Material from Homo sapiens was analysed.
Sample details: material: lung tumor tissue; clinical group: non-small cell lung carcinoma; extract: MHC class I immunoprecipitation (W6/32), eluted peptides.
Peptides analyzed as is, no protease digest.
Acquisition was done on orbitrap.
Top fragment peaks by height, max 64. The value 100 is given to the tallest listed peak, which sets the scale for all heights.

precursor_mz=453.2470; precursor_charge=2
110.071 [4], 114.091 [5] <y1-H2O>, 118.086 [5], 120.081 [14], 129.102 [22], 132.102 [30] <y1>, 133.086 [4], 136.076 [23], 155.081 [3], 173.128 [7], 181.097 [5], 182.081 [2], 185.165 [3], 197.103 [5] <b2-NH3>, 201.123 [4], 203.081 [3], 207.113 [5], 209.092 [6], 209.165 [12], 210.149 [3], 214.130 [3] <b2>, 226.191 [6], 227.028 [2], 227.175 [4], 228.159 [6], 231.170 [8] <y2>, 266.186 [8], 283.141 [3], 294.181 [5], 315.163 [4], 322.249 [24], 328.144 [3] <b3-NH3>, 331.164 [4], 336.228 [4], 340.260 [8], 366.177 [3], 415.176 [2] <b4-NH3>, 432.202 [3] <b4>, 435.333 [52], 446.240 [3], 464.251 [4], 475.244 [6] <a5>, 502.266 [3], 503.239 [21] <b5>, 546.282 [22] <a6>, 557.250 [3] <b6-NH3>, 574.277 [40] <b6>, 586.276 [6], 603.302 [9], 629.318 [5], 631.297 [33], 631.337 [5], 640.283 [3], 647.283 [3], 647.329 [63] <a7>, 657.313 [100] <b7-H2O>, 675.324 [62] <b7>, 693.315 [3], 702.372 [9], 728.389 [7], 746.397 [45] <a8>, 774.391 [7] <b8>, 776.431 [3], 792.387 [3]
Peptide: GRMSAATVL
Confidence: confident
Close rivals: -
Modifications: none
Intensity explained: 55%
From protein: Transcriptional repressor p66-alpha (GATAD2A, Q86YP4)
Residues: 402-410
Stretches of unproven order: G1-R2, M3-S4